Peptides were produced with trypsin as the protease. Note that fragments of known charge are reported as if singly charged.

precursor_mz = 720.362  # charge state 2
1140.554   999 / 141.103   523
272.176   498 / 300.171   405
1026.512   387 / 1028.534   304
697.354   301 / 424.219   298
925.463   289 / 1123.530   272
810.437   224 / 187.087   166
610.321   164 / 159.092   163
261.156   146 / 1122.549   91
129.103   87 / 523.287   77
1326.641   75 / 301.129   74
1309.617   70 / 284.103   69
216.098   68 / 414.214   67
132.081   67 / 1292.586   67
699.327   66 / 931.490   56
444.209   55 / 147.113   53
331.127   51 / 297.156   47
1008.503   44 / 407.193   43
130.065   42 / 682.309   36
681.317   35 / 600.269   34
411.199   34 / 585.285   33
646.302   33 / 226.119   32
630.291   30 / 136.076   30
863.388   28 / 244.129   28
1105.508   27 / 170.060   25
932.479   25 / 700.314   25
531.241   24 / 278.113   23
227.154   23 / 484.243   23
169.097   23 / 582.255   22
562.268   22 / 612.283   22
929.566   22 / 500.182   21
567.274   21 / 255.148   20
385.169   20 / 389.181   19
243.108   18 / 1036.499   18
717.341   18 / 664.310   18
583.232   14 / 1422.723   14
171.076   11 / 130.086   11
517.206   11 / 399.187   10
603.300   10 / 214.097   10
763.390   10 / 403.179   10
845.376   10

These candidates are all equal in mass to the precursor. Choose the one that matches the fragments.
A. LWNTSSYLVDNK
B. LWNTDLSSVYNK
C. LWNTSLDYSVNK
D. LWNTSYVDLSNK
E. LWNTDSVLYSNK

Answer: B
The number of matched b and y ions is 8 for A, 14 for B, 9 for C, 8 for D and 10 for E.

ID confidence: 0.99
Fragment ions: 1140.554 is y10, 272.176 is a2, 300.171 is b2, 1026.512 is y9, 697.354 is y6, 424.219 is y3, 925.463 is y8, 1123.530 is y10-NH3, 810.437 is y7, 610.321 is y5, 159.092 is imm W, 261.156 is y2, 1122.549 is y10-H2O, 129.103 is y1-H2O, 523.287 is y4, 1326.641 is y11, 301.129 is internal-WN, 1309.617 is y11-NH3, 216.098 is internal-NT, 414.214 is b3, 444.209 is internal-NTDL, 147.113 is y1, 331.127 is internal-NTD, 1008.503 is y9-H2O, 407.193 is y3-NH3, 630.291 is b5, 136.076 is imm Y, 244.129 is y2-NH3, 278.113 is internal-YN, 562.268 is y10-NH3++, 612.283 is b5-H2O, 130.086 is y1-NH3, 517.206 is internal-WNTD